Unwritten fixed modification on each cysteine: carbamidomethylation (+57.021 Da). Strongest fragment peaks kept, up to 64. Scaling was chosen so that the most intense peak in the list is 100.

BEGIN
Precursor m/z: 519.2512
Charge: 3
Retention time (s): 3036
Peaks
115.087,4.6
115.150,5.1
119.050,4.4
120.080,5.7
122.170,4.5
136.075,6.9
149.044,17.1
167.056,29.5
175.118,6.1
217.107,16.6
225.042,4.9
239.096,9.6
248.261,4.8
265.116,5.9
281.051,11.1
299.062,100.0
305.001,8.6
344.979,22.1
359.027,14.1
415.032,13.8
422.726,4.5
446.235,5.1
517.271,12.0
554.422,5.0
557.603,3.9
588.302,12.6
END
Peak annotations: 175.118 y1 +R; 446.235 y4 +AAE; 517.271 y5 +A; 588.302 y6 +A; 265.116 a2; 120.080 imm F; 136.075 imm Y
Possible peptides: {"EYGFTAEAVAAAAER": "very likely"}
Mods: none | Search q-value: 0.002 | Neutral mass: 1554.732 Da | Order not fixed by the main ion series: E1-V9, A12-E14

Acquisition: The sample is from Mycobacterium tuberculosis. Experimental condition: material: cells; medium: Middlebrook 7H9 with OADC; extract: whole-cell lysate, in-gel trypsin digest. The peptides come from proteins digested with trypsin. The experiment used Q Exactive as its mass spectrometer.